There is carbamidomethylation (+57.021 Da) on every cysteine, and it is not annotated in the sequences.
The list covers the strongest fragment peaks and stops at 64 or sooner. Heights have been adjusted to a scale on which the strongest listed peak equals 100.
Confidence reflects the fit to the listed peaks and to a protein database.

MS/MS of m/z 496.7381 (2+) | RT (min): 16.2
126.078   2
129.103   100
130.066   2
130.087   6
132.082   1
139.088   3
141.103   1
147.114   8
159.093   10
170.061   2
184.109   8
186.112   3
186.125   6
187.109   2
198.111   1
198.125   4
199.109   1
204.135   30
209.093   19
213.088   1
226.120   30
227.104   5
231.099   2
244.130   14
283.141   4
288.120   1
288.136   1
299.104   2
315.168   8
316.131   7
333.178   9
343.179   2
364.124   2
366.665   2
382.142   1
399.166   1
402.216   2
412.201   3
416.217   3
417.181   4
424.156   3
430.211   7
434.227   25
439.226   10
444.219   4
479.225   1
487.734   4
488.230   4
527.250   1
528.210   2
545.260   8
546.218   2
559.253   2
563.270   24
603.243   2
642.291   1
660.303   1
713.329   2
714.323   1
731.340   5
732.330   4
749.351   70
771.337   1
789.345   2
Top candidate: KLCEEEGK (confidence 40%); else KEWESEGK (confidence 30%)
Another sequence also explains some of the peaks.
Matched peaks for the leading candidate: {"y1-H2O": 129.10, "y1-NH3": 130.09, "y1": 147.11, "y2-H2O": 186.13, "y2-NH3": 187.11, "y2": 204.14, "y3-H2O": 315.17, "y3": 333.18, "b3": 402.22, "precursor-H2O++": 487.73, "precursor-NH3++": 488.23, "b5-H2O": 642.29, "b5": 660.30, "b6-H2O": 771.34, "b6": 789.35}

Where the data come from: Digestion enzyme: trypsin. Precursors were fragmented using HCD; instrument: Orbitrap Exploris 480.